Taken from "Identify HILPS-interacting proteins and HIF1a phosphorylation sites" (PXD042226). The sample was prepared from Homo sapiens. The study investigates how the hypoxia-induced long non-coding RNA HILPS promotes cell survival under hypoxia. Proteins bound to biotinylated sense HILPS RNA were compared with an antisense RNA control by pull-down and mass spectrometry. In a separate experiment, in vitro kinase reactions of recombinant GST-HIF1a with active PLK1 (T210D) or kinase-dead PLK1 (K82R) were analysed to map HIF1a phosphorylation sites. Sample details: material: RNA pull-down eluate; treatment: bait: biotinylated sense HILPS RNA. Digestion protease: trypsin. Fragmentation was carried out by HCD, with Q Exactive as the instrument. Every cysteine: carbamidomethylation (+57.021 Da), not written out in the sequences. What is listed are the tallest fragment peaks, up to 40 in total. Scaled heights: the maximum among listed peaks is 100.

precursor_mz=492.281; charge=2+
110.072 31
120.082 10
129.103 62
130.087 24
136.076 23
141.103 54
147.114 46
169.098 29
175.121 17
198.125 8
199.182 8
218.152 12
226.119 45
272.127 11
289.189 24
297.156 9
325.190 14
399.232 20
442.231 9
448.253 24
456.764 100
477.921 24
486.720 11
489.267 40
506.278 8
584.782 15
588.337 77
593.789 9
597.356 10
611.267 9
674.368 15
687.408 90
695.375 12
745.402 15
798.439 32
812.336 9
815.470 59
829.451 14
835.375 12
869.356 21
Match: APQVVAEAAK (99%)
Modified residues: none | Cleavages seen: 8 of 9 | Protein: H/ACA ribonucleoprotein complex subunit DKC1 (DKC1, O60832) | Residues: 434-443 | Organism: Homo sapiens
Ion assignments:
- y1-H2O, 129.103
- y1-NH3, 130.087
- a2, 141.103
- y1, 147.114
- b2, 169.098
- internal PQ-CO, 198.125
- y2, 218.152
- internal PQ, 226.119
- internal AEA, 272.127
- y3, 289.189
- b3, 297.156
- internal PQV, 325.190
- y8-H2O(2+), 399.232
- y9-NH3(2+), 448.253
- y9(2+), 456.764
- y5, 489.267
- y6, 588.337
- y7, 687.408
- b7, 695.375
- y8-NH3, 798.439
- y8, 815.470